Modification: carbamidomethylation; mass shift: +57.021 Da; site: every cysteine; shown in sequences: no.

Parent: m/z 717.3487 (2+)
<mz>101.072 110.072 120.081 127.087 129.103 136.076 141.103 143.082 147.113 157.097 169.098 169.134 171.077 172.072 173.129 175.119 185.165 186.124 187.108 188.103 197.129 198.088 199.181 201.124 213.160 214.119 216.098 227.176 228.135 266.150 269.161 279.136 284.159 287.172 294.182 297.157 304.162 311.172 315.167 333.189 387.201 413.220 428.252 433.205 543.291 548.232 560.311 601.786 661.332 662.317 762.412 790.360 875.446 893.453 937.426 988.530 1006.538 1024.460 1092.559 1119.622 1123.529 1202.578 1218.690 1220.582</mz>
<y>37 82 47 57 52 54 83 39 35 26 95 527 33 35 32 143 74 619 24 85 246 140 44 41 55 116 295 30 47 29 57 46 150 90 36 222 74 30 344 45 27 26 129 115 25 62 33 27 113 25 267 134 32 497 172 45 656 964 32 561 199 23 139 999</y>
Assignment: NVPVSFEIDEER
Assignment confidence: very strong
Molecular formula: C62H96N16O23
Calculated monoisotopic mass: 1432.6834 Da
Error: -0.4 ppm
Matched intensity: 41%
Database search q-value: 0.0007
Source protein: Pyridoxamine 5'-phosphate oxidase (SRIMR7_02475, A0ABY3YSN9)
Order not fixed by the main ion series: N1-V2, E7-I8
Marked peaks:
120.081	imm F
175.119	y1
186.124	a2
214.119	b2
266.150	internal PVS-H2O
284.159	internal PVS
304.162	y2
311.172	b3
433.205	y3
548.232	y4
601.786	y10-H2O 2+
790.360	y6
937.426	y7
1024.460	y8
1123.529	y9
1202.578	y10-H2O
1220.582	y10

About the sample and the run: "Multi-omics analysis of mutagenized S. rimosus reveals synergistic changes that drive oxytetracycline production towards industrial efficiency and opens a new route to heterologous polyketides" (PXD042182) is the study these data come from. This sample is of Streptomyces rimosus subsp. rimosus origin. Recorded for this sample: material: cells. For digestion, trypsin was used. The mass spectrometer used for acquisition was Q Exactive HF. Fragment peaks have been charge-reduced to 1+ wherever their charge could be determined.